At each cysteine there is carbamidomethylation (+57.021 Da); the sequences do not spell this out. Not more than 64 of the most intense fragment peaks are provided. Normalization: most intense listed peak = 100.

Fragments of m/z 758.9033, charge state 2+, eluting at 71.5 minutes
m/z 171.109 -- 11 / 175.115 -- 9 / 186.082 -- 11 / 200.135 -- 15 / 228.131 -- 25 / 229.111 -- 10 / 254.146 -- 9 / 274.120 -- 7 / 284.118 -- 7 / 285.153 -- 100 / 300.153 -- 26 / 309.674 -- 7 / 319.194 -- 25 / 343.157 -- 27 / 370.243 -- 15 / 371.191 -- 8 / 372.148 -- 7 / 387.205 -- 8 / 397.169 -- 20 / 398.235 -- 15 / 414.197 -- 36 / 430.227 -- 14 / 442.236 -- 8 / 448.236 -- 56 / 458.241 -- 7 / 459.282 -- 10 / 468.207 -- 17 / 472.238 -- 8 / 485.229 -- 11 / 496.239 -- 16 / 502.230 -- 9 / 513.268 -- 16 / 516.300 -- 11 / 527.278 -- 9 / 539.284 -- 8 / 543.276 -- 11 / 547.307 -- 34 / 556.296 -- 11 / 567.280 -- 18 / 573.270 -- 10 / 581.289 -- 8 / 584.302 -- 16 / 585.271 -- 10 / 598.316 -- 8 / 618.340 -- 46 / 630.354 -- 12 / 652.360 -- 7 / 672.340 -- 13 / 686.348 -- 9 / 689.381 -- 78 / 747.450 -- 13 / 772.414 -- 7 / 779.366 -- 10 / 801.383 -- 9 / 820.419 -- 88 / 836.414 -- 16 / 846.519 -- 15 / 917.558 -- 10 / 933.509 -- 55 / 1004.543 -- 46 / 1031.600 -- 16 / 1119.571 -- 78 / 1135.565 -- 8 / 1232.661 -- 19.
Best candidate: VANLDALMAAVETAK (99%)
Mods: none; Formula: C65H113N17O22S; Precursor mass error: -3.1 ppm; Bond coverage: 11 of 14; Protein match: Phage particle protein (gp48, A9J7E5); Residues: 62-76; Protein's organism: Pseudomonas phage; Termini: one end was not made by the enzyme
Peak assignments: y3 at 319.194 | y4 at 448.236 | y5 at 547.307 | y6 at 618.340 | y7 at 689.381 | y8 at 820.419 | y9 at 933.509 | y10 at 1004.543 | y11 at 1119.571 | y12 at 1232.661 | b2 at 171.109 | b3 at 285.153 | b4 at 398.235 | b5 at 513.268 | b6 at 584.302 | y4-H2O at 430.227 | b5-NH3 at 496.239 | b6-NH3 at 567.280 | a4 at 370.243 | int MAA at 274.120 | int LDA at 300.153 | int NLD at 343.157 | int AAVE at 371.191 | int ALMA at 387.205 | int ANLD at 414.197

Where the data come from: The biological source of the sample is Pseudomonas phage LUZ19. SDT buffer lysis (SDS, DTT, 95°C), FASP trypsin digestion; nanoLC on Acclaim PepMap C18 (100 min gradient) with Impact II QTOF, CaptiveSpray nanoBooster, data-dependent CID MS/MS. The digest was prepared with trypsin. Analysis was carried out on impact II.